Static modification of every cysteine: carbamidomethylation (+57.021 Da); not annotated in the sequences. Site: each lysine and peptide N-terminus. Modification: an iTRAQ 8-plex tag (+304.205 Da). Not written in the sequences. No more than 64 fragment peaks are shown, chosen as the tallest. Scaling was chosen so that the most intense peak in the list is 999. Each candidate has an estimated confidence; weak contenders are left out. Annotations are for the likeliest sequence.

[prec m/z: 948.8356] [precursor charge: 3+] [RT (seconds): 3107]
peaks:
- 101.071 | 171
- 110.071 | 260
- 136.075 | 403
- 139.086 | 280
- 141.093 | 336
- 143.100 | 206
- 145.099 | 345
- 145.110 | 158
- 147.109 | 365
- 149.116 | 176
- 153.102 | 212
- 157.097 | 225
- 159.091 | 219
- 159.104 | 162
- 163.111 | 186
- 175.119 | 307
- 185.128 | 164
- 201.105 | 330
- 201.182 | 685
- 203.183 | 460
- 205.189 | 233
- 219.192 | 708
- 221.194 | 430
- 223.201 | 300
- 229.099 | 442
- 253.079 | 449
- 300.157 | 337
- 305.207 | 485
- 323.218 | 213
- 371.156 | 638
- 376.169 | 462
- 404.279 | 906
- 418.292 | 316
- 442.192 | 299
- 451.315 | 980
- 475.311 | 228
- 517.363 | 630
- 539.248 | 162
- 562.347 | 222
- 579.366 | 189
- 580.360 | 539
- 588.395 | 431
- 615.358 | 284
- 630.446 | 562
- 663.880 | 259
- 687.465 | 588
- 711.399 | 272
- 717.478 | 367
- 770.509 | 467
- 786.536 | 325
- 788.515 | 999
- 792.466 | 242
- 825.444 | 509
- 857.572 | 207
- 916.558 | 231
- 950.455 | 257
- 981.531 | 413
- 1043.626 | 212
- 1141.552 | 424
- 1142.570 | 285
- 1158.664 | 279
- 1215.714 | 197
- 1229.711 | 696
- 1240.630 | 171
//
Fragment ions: 451.32 (y1); 580.36 (y2); 711.40 (y3); 825.44 (y4); 981.53 (y6); 1141.55 (y7); 1240.63 (y8); 404.28 (b1); 517.36 (b2); 630.45 (b3); 717.48 (b4); 788.52 (b5); 1043.63 (b8); 1158.66 (b9); 1229.71 (b10); 562.35 (y2-H2O); 770.51 (b5-H2O); 371.16 (internal PSAD); 376.17 (internal PMF); 442.19 (internal PSADA)
Candidate sequences:
* VIISAPSADAPMFVCGVNMEK (very high)
Chemical formula: C111[13C]14H206N30[15N]2O36S3
Calculated mass: 2843.4845 Da
Matched intensity: 43%
Precursor neutral mass: 2843.485 Da
Order not fixed by the main ion series: P6-A8, P11-F13, G16-V17

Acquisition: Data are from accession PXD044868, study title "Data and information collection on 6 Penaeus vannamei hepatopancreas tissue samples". The analysed material came from Penaeus vannamei. The sample: material: hepatopancreas; treatment: white spot syndrome virus infection; time: 12 h post infection. Proteolytic enzyme: trypsin. The measurements were made on Q Exactive HF.